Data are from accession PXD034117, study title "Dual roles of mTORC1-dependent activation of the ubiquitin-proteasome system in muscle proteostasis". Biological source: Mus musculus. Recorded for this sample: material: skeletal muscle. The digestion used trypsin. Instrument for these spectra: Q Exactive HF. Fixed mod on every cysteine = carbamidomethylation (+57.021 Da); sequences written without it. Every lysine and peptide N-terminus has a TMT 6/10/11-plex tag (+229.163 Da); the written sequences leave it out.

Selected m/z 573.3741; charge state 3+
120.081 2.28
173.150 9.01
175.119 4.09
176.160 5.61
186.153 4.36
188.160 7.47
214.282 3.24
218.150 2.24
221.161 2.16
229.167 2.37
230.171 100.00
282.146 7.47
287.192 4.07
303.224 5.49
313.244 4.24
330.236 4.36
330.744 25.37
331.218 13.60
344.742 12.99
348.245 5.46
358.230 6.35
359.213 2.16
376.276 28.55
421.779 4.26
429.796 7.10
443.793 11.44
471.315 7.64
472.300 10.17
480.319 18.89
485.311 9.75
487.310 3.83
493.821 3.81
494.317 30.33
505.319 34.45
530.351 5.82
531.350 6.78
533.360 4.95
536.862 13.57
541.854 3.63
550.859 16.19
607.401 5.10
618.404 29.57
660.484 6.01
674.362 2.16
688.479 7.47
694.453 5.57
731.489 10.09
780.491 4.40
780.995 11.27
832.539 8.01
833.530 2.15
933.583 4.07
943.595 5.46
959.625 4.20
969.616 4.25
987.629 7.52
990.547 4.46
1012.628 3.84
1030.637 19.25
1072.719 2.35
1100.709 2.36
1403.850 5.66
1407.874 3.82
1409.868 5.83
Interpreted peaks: 230.171: tag ion, 303.224: a1, 331.218: b1, 344.742: b2^2+, 376.276: y1, 443.793: b4^2+, 485.311: b5-H2O^2+, 487.310: y2-H2O, 494.317: b5^2+, 505.319: y2, 541.854: b6-H2O^2+, 550.859: b6^2+, 607.401: b7^2+, 618.404: y3, 660.484: a2, 688.479: b2, 694.453: y8^2+, 731.489: y4, 832.539: y5, 933.583: y6, 959.625: a5, 969.616: b5-H2O, 987.629: b5, 1012.628: y7-H2O, 1030.637: y7, 1072.719: a6, 1100.709: b6
Interpretation: TKPTTIIEK
How sure: 0.99
Modified residues: only the fixed ones
Molecular formula: C70[13C]12H143N14[15N]3O21
Calculated mass: 1717.0958 Da
Intensity explained: 63%
Bond coverage: 8 of 8
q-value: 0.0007
Organism: Mus musculus
Observed mass: 1717.100 Da
Cleavage: one end was not made by the enzyme
Residues whose order the peaks leave open: none